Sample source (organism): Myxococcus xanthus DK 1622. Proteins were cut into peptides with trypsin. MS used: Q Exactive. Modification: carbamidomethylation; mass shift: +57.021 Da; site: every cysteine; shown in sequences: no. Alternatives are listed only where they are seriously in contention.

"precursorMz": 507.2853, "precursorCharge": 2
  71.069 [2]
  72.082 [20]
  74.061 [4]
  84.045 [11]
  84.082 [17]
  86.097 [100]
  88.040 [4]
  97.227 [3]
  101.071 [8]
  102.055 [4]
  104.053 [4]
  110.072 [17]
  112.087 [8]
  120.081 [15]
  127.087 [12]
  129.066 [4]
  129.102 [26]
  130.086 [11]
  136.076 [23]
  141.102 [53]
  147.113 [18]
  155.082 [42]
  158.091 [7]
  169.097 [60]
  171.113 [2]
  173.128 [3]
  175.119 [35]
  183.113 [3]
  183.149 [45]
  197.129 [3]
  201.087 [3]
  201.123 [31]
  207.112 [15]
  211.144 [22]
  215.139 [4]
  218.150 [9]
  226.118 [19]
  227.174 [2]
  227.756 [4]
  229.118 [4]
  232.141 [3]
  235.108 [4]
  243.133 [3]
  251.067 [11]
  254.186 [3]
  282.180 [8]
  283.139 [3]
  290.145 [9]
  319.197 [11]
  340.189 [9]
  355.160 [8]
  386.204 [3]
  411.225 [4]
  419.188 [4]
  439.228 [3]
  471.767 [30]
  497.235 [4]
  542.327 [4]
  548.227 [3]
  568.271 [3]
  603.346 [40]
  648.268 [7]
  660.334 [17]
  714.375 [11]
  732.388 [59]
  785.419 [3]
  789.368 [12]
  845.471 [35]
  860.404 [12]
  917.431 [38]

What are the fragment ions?
147.113 y1+ +K | 218.150 y2+ +A | 319.197 y3+ +T | 603.346 y7+ | 732.388 y8+ +E | 845.471 y9+ +I | 471.767 y10++ +P | 169.097 b2+ +AP | 282.180 b3+ +I | 411.225 b4+ +E | 129.102 y1-H2O+ | 130.086 y1-NH3+ | 201.123 y2-NH3+ | 714.375 y8-H2O+ | 141.102 a2+ | 254.186 a3+ | 171.113 int GL | 183.149 int PI-CO | 197.129 int LT-H2O | 211.144 int PI | 215.139 int LT | 243.133 int IE | 340.189 int PIE | 74.061 immonium T | 84.045 immonium E-H2O | 84.082 immonium K-NH3 | 86.097 immonium L/I | 102.055 immonium E

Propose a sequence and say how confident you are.
APIEGGGLTAK
Confidence: 99%

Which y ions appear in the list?
y1, y2, y3, y7, y8, y9 and y10.

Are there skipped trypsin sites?
Zero.